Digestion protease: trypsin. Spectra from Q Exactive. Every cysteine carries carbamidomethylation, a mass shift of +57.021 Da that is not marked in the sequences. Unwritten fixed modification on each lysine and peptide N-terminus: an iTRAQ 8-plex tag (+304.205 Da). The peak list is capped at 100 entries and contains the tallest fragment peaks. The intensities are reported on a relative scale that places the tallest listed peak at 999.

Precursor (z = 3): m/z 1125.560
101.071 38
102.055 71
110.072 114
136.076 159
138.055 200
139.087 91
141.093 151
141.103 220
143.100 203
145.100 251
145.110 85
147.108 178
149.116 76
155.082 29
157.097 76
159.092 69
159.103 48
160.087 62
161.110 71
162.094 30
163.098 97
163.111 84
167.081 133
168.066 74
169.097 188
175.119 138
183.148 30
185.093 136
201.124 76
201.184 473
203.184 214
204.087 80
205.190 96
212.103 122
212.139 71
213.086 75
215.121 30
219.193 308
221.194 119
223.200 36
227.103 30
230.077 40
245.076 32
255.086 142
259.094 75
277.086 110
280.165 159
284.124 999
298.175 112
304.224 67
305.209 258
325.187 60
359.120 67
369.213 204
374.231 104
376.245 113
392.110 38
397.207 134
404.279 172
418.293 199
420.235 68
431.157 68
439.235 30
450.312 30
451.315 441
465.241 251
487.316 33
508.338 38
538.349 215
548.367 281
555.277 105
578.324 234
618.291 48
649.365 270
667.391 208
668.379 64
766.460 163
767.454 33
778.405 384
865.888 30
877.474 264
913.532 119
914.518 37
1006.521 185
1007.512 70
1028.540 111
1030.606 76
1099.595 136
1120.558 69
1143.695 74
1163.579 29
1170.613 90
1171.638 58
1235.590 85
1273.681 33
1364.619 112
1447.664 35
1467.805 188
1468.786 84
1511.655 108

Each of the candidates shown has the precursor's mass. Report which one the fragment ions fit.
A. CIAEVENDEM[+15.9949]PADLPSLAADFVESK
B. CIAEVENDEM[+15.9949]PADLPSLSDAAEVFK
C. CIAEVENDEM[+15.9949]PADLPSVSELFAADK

Chosen: A (CIAEVENDEM[+15.9949]PADLPSLAADFVESK).

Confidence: very likely, 95%
Fragment matches: 102.06 immonium E, 280.17 LPS-H2O internal, 284.12 PAD internal, 298.18 LPS internal, 359.12 END internal, 369.21 PSLA internal, 392.11 DEM[+15.9949] internal, 397.21 PADL internal, 431.16 M[+15.9949]PAD internal, 451.32 y1, 465.24 b1, 538.35 y2, 555.28 PSLAAD internal, 578.32 b2, 649.37 b3, 667.39 y3, 766.46 y4, 778.41 b4, 877.47 b5, 913.53 y5, 1006.52 b6, 1028.54 y6, 1099.60 y7, 1120.56 b7, 1170.61 y8, 1235.59 b8, 1364.62 b9, 1447.66 b10-CH4SO, 1467.81 y11, 1511.66 b10